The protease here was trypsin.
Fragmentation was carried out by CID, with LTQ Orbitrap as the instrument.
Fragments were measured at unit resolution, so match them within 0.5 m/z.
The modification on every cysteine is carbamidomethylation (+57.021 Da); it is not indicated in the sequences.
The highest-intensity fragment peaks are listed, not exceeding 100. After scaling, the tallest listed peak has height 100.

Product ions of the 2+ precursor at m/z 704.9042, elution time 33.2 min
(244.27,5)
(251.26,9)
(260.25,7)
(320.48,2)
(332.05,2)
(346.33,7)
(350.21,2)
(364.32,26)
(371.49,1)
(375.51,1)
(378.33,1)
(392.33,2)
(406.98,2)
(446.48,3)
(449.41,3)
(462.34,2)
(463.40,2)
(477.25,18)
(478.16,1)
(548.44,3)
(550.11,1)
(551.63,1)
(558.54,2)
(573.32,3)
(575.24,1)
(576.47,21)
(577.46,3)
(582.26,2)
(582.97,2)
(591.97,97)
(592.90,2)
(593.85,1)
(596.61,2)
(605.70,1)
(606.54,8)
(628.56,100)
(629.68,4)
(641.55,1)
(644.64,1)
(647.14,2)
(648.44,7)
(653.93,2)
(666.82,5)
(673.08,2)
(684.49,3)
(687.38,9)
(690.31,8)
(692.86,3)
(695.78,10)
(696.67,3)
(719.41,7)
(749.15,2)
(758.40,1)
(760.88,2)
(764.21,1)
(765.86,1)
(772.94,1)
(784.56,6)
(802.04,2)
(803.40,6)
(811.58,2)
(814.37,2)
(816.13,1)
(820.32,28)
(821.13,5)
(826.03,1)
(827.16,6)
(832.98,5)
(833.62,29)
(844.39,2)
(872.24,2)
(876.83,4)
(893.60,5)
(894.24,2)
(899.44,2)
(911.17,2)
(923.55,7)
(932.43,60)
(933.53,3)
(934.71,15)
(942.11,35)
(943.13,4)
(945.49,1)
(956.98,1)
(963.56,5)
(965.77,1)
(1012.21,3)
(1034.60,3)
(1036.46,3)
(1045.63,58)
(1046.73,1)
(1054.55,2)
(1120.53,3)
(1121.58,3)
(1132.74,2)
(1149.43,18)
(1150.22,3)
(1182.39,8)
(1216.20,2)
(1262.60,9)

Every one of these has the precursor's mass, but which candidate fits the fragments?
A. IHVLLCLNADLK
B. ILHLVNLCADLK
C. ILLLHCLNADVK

ILHLVNLCADLK, listed as B. b and y ions matched in the spectrum: 15 for A, 21 for B and 6 for C.

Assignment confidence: 0.99
What each peak is: y10^2+ = 591.97; y8 = 932.43; y9 = 1045.63; y7 = 833.62; b3 = 364.32; b5 = 576.47; b4 = 477.25; b10 = 1149.43; parent-18^2+ = 695.78; b11 = 1262.60; y5 = 606.54; y2 = 260.25; y11^2+ = 648.44; b3-18 = 346.33; y6 = 719.41; b8 = 963.56; b9 = 1034.60; y8 isotope = 933.53; y4 = 446.48; a4 = 449.41; b5 isotope = 577.46; a5 = 548.44; b5-18 = 558.54; b10-17 = 1132.74; b4 isotope = 478.16; y9 isotope = 1046.73